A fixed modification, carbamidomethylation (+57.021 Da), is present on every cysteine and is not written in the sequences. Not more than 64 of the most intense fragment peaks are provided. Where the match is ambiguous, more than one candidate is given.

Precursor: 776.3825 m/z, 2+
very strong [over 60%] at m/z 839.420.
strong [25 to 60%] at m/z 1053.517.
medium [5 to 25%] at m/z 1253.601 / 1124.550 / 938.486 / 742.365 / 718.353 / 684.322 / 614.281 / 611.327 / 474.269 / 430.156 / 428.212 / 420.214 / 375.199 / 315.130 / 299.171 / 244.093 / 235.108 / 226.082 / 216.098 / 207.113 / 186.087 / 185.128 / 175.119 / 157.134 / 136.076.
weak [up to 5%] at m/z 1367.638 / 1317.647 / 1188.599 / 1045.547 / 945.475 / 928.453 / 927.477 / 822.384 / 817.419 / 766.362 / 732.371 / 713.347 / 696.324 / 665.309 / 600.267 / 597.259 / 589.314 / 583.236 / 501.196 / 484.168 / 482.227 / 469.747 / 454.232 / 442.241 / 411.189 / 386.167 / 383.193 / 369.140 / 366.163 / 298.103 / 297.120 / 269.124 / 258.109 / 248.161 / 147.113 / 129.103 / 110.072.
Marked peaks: 175.119 y1+, 375.199 y3+, 474.269 y4+, 611.327 y5+, 742.365 y6+, 839.420 y7+, 420.214 y7++, 938.486 y8+, 469.747 y8++, 1053.517 y9+, 1124.550 y10+, 1253.601 y11+, 1367.638 y12+, 684.322 y12++, 185.128 b2+, 299.171 b3+, 428.212 b4+, 614.281 b6+, 713.347 b7+, 822.384 y7-NH3+, 411.189 b4-NH3+, 482.227 b5-NH3+, 597.259 b6-NH3+, 696.324 b7-NH3+, 157.134 a2+, 186.087 AN internal, 216.098 NE-CO internal, 226.082 NE-H2O internal, 244.093 NE internal, 297.120 ANE-H2O internal, 315.130 ANE internal, 366.163 PMH internal, 383.193 ADVP internal, 386.167 ANEA internal, 430.156 NEAD internal, 665.309 PMHVAE internal, 110.072 immonium H
Call: LANEADVPMHVAER (almost certain)
Theoretical neutral mass: 1550.7511 Da | Share of listed intensity explained: 81% | Backbone bonds with an ion: 11 of 13 | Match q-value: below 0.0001 | Source protein: RNA polymerase sigma-54 factor (rpoN, Q1DDF1) | Residues: 192-205 | Protein's organism: Myxococcus xanthus | Measured neutral mass: 1550.750 Da
Probably co-isolated: YAEGSVQVEFGHTK (2+, m/z 776.37): 147.113 y1+, 235.108 b2+, 248.161 y2+, 442.241 y4+, 718.353 y6+, 817.419 y7+, 945.475 y8+, 1188.599 y11+, 1317.647 y12+

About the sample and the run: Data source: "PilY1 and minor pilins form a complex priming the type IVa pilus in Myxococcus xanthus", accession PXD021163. Organism of origin: Myxococcus xanthus DK 1622. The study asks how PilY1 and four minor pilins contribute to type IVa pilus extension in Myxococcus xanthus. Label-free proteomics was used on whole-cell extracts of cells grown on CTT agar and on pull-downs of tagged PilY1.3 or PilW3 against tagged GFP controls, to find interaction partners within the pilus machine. The sample: strain: DK1622 derivative. Proteins were proteolysed with trypsin. Mass spectrometer used: Q Exactive.